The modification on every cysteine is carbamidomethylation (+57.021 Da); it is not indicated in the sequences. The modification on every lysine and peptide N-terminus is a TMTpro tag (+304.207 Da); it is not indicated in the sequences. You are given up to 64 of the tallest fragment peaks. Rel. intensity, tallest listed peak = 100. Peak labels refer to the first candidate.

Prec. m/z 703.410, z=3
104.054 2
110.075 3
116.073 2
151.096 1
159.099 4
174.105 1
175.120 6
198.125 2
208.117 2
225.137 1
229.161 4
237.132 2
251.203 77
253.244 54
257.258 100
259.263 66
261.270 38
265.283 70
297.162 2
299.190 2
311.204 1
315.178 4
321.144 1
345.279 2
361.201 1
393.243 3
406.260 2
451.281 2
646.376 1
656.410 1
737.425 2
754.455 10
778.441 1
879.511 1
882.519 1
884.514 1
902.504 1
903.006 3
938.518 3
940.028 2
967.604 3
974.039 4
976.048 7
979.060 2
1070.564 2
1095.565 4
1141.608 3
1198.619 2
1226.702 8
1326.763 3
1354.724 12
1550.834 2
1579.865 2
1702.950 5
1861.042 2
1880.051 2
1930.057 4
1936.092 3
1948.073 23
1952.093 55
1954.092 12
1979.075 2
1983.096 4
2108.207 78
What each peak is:
2108.21: p
754.46: y6
1226.70: b6
175.12: y1
1702.95: y12
967.60: b3
1141.61: y10
1070.56: y9
104.05: immonium M
406.26: b1
737.43: y6-NH3
1579.87: b9
882.52: y7
902.50: b11-NH3^2+
Candidate: TKEAGMQPQLQIR [90%]
Modifications: only the fixed ones
Molecular formula: C79[13C]14H160N22[15N]4O26S
Calculated monoisotopic mass: 2107.2069 Da
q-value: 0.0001
Observed mass: 2107.208 Da

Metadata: The sample under study is from Cricetulus griseus. Proteolytic enzyme: trypsin. The instrument used was timsTOF Pro.